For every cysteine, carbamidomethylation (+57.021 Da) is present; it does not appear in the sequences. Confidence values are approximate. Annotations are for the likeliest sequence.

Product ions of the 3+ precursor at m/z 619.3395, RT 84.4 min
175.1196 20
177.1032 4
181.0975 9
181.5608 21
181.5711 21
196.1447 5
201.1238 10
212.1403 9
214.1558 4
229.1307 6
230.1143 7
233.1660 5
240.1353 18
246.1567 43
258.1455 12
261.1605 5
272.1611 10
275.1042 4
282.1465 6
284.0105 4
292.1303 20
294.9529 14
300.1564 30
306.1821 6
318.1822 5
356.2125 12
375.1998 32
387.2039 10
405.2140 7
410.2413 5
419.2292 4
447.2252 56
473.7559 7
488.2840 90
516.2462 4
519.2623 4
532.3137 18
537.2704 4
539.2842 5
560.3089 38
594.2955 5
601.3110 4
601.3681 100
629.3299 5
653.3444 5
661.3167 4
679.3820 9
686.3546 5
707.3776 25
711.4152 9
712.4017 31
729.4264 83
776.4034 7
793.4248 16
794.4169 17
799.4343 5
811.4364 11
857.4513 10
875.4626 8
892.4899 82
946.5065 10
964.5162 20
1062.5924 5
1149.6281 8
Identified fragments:
* 175.1196 = y1
* 229.1307 = y2-NH3
* 233.1660 = internal-FI-CO
* 240.1353 = internal-SK[+42.0106]-H2O
* 246.1567 = y2
* 258.1455 = internal-SK[+42.0106]
* 261.1605 = internal-FI
* 272.1611 = a2
* 282.1465 = b2-H2O
* 292.1303 = internal-YQ
* 300.1564 = b2
* 356.2125 = y6-H2O++
* 375.1998 = y3
* 387.2039 = internal-FSK[+42.0106]-H2O
* 405.2140 = internal-FSK[+42.0106]
* 419.2292 = a3
* 447.2252 = b3
* 473.7559 = b7-H2O++
* 488.2840 = y4
* 532.3137 = a4
* 537.2704 = internal-EFIF
* 560.3089 = b4
* 601.3681 = y5
* 679.3820 = a5
* 707.3776 = b5
* 711.4152 = y6-H2O
* 712.4017 = y6-NH3
* 729.4264 = y6
* 776.4034 = b6-H2O
* 794.4169 = b6
* 875.4626 = y7-NH3
* 892.4899 = y7
* 946.5065 = b7-H2O
* 964.5162 = b7
* 1062.5924 = y8
* 1149.6281 = y9
Sequences that fit:
1) K[+42.0106]EFIFSK[+42.0106]YQILEAR	0.70
2) [+42.0106]-KEFIFSK[+42.0106]YQILEAR	0.05
Positional isomers that this scan does not fully resolve.

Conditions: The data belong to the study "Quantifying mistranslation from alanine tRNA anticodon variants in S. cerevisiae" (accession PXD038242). The material is from Saccharomyces cerevisiae. Sample conditions: material: cells; medium: medium lacking leucine and uracil. Digestion enzyme: trypsin. Peptides were fragmented with HCD and the spectra were recorded on Orbitrap Eclipse.